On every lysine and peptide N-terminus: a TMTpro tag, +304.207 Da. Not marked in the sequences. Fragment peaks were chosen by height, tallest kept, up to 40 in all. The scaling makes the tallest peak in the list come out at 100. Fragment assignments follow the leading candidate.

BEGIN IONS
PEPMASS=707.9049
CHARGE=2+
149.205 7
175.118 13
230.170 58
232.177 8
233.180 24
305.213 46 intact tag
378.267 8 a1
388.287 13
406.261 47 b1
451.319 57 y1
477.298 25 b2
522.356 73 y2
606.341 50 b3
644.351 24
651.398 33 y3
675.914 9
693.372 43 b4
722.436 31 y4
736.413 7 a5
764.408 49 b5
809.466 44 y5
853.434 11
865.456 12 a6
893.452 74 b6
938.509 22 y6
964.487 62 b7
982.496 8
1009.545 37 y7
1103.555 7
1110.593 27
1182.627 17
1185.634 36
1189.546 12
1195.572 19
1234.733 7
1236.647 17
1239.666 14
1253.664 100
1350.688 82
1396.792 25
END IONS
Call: TAESAEAK
Confidence: 99%
Mods: only the fixed ones; Error: -0.6 ppm; Intensity explained: 57%; Precursor neutral mass: 1413.795 Da

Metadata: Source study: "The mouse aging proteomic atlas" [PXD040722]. The sample was obtained from Mus musculus. The sample: strain: C57BL/6J; genotype: wild type; mixed in run: ages 6, 15, 24 and 30 months. Proteolytic enzyme: trypsin. Mass spectrometer: Orbitrap Fusion Lumos.